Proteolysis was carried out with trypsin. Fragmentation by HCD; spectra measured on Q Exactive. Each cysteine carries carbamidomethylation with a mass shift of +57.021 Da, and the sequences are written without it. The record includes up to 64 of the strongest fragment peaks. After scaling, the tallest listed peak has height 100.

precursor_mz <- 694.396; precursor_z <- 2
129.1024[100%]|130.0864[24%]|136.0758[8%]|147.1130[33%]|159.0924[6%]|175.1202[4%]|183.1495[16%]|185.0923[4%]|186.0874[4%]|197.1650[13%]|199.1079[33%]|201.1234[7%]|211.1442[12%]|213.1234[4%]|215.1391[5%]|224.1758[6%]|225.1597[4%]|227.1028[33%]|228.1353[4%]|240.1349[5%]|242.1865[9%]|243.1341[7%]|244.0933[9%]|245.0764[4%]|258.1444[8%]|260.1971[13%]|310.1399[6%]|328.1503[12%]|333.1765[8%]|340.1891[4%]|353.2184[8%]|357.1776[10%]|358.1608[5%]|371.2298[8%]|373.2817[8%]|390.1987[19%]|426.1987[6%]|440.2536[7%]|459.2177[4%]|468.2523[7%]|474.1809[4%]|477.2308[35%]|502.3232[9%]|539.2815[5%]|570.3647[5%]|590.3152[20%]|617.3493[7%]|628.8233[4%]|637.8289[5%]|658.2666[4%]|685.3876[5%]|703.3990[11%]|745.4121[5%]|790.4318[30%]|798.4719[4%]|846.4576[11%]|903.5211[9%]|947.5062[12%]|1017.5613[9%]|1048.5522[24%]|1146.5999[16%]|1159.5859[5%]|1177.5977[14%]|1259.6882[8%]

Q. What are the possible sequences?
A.
1. KLENISLLSGGEK - 99%

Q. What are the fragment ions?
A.
y(1)	147.11
y(3)	333.18
y(4)	390.20
y(5)	477.23
y(6)	590.32
y(7)	703.40
y(8)	790.43
y(9)	903.52
y(10)	1017.56
y(11)	1146.60
y(12)	1259.69
b(2)	242.19
b(3)	371.23
b(6)	685.39
b(7)	798.47
y(1)-H2O	129.10
y(1)-NH3	130.09
y(2)-H2O	258.14
y(5)-H2O	459.22
b(2)-H2O	224.18
b(2)-NH3	225.16
b(3)-H2O	353.22
GGE internal	244.09
LEN internal	357.18

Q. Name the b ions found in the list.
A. b2, b3, b6 and b7.

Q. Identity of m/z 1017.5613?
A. m/z 1017.5613 is labelled y(10), which refers to the last 10 residues (NISLLSGGEK), charge 1+.

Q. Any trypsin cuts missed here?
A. 1 altogether: after K1.

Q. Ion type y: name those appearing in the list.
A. y1, y3, y4, y5, y6, y7, y8, y9, y10, y11 and y12.